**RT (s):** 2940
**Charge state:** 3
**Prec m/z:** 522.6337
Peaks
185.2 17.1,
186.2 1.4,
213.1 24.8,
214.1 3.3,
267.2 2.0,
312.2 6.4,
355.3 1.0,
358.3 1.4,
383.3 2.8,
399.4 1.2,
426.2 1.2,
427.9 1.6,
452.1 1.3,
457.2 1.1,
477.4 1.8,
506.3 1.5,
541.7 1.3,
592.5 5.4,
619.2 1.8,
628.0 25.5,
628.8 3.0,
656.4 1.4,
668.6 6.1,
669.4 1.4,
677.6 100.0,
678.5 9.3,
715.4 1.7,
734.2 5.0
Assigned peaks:
- 677.6: y(12)(2+)
- 628.0: y(11)(2+)
- 213.1: b(2)
- 185.2: a(2)
- 312.2: b(3)
- 668.6: y(12)-H2O(2+)
- 592.5: y(10)(2+)
- 734.2: y(13)(2+)
- 383.3: b(4)
Top hit: VLVATEVGMLHQLR (99%)
Modifications: none; Chemical formula: C69H120N20O19S; Monoisotopic mass: 1564.8759 Da; Error: +2.1 ppm; Share of listed intensity explained: 83%; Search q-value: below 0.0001; Order not fixed by the main ion series: T5-R14

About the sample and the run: Sampled organism(s): Cutibacterium granulosum DSM 20700. Peptides were produced with trypsin as the protease. The mass spectrometer used was Orbitrap Fusion Lumos, with CID as the fragmentation method. Fragment tolerance: 0.5 m/z.